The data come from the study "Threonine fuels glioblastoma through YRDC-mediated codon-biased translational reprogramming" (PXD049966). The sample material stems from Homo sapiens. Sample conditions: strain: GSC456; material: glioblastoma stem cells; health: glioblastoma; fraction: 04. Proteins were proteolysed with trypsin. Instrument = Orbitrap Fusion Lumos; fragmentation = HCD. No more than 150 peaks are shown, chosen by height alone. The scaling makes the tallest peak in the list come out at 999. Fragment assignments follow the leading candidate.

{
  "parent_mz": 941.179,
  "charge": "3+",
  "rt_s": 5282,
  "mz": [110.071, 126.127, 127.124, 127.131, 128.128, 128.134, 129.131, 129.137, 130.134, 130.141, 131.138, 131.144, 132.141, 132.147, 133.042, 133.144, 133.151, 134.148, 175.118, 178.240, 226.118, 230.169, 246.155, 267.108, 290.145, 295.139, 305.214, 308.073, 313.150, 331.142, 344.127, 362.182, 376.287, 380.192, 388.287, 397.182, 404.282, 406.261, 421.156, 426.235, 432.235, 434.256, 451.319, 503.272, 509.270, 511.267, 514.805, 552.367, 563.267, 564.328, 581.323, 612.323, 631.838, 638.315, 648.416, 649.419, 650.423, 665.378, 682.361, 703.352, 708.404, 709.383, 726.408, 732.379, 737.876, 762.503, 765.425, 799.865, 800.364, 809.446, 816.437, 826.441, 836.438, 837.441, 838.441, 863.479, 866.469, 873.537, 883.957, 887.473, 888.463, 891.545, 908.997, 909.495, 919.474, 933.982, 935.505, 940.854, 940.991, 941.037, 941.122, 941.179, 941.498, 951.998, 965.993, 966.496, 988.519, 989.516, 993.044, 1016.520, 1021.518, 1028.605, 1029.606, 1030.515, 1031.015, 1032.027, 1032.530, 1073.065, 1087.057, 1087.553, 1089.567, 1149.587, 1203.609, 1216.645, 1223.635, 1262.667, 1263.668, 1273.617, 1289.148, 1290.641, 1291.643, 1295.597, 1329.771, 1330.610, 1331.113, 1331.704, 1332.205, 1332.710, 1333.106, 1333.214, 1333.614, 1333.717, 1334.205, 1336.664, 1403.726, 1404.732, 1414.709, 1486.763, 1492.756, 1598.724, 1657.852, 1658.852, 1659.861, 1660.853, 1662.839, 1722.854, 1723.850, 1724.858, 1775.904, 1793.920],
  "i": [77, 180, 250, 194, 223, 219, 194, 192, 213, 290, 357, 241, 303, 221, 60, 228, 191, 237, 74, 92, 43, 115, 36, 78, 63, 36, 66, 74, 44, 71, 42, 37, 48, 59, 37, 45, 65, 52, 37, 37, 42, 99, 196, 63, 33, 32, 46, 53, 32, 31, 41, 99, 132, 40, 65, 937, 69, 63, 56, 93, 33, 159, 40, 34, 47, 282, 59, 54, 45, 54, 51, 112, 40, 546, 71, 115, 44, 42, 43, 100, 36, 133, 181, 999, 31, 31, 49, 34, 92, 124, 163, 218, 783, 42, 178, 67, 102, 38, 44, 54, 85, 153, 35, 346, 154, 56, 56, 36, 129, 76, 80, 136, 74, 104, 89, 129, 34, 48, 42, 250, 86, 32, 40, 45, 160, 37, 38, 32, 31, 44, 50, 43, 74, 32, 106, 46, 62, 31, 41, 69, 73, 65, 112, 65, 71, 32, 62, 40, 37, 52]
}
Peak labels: 451.32 [y1 +K(tmtpro)]; 552.37 [y2 +T]; 649.42 [y3 +P]; 762.50 [y4 +I]; 891.55 [y5 +E]; 1028.61 [y6 +H]; 514.81 [y6(2+)]; 1329.77 [y9 +STI]; 993.04 [y15(2+)]; 434.26 [b1 +(tmtpro)-E]; 581.32 [b2 +F]; 709.38 [b3 +Q]; 837.44 [b4 +Q]; 1021.52 [b6 +PS]; 1149.59 [b7 +Q]; 1262.67 [b8 +I]; 1492.76 [b10 +TE]; 1793.92 [b13 +STI]; 965.99 [b14(2+) +H]; 1030.52 [b15(2+) +E]; 1087.06 [b16(2+) +I]; 873.54 [y5-H2O]; 1662.84 [b12-H2O]; 1775.90 [b13-H2O]; 406.26 [a1]; 809.45 [a4]; 935.51 [p-NH3(3+)]; 941.18 [p(3+)]; 226.12 [QP internal]; 267.11 [HE internal]; 295.14 [QPS-H2O internal]; 313.15 [QPS internal]; 362.18 [IHE-H2O internal]; 380.19 [IHE internal]; 426.24 [PSQI internal]; 110.07 [imm(H)]; 305.21 [tag ion]; 126.13 [reporter ion]; 127.12 [reporter ion]; 127.13 [reporter ion]; 128.13 [reporter ion]; 128.13 [reporter ion]; 129.13 [reporter ion]; 129.14 [reporter ion]; 130.13 [reporter ion]; 130.14 [reporter ion]; 131.14 [reporter ion]; 131.14 [reporter ion]; 132.14 [reporter ion]; 132.15 [reporter ion]; 133.14 [reporter ion]; 133.15 [reporter ion]; 134.15 [reporter ion]; 650.42 [y3 isotope]; 838.44 [b4 isotope]; 966.50 [b14(2+) isotope]; 1029.61 [y6 isotope]; 1031.02 [b15(2+) isotope]; 1087.55 [b16(2+) isotope]; 1263.67 [b8 isotope]
Rank 1: (tmtpro)-EFQQPSQITESTIHEIPTK(tmtpro)
Match confidence: 99%
Could also be: none in contention
Chemical formula: C113[13C]14H203N27[15N]4O40; Monoisotopic mass: 2820.5155 Da; Matched intensity: 55%; Bond coverage: 14 of 18; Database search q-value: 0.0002; From protein: Centrosomal protein of 170 kDa (CEP170, Q5SW79); Order taken from the database: P5-S6, T9-E10, S11-I13